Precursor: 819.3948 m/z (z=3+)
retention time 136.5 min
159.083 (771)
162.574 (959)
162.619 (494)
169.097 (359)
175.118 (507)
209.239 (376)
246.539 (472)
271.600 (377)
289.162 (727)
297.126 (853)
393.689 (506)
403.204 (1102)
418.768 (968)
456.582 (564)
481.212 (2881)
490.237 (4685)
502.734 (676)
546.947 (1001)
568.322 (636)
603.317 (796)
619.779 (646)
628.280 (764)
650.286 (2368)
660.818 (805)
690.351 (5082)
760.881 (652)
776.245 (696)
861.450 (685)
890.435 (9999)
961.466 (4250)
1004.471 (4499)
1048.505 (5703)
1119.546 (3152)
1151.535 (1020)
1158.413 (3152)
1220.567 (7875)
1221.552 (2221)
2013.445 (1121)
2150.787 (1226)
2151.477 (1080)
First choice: KSWDSLSEAFSVASAAESLSNNR - confident
Formula: C104H162N30O39 | Bonds covered: 13 of 22 | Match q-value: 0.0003 | Protein match: Dolichyl-diphosphooligosaccharide--protein glycosyltransferase subunit 2 (LOC113054979, A0A6P6KZ39) | Position in protein: 242-264
Peak identities: y1 at 175.118 | y2 at 289.162 | b7-H2O++ at 393.689 | y3 at 403.204 | y4 at 490.237 | b9++ at 502.734 | y5 at 603.317 | b11++ at 619.779 | b12-NH3++ at 660.818 | y6 at 690.351 | y8 at 890.435 | y9 at 961.466 | b9 at 1004.471 | y10 at 1048.505 | y11 at 1119.546 | b10 at 1151.535 | b11-H2O at 1220.567 | b11-NH3 at 1221.552

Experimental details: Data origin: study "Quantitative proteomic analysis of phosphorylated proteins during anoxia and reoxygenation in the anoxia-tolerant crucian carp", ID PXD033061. Sample organism: Carassius carassius. Experimental condition: material: brain; extract: phosphopeptides (TiO2 enrichment). Digestion was done with trypsin. Analysis was carried out on Q Exactive.